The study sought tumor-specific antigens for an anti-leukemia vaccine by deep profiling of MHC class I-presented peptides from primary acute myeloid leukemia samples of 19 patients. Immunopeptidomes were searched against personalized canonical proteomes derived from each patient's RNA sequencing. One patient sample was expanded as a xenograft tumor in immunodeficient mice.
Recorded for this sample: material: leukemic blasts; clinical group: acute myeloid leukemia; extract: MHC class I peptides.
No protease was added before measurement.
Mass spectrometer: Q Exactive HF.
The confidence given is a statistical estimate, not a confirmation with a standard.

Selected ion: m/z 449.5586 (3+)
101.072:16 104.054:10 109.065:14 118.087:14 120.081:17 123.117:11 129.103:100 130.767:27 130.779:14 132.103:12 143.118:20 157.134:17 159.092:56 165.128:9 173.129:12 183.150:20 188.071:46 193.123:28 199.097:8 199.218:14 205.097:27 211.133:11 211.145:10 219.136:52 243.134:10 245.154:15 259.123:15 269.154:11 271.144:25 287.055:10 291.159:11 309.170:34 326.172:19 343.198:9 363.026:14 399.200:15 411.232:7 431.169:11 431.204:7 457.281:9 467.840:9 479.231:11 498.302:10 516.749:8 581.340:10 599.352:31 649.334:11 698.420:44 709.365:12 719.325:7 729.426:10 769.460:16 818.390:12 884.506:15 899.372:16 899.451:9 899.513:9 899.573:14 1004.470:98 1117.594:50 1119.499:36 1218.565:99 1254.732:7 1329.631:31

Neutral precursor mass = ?
The expression (m/z − 1.00728) × 3 evaluates to 1345.654 Da.

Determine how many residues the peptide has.
Length: 10 residues.

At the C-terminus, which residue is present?
The residue is tryptophan (W).

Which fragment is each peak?
- 205.097: y(1)
- 719.325: y(5)
- 1004.470: y(7)
- 1119.499: y(8)
- 1218.565: y(9)
- 343.198: b(3)
- 211.145: b(2)-NH3
- 326.172: b(3)-NH3
- 399.200: b(6)-NH3++
- 159.092: W immonium

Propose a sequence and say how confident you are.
{"KVDERWRDGW": 0.99}

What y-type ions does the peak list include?
y1, y5, y7, y8 and y9.

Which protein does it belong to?
FAD-linked sulfhydryl oxidase ALR (GFER, P55789), residues 190 to 199.

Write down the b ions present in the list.
b3.

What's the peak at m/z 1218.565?
m/z 1218.565 is y(9): the last 9 residues (VDERWRDGW), charge 1+.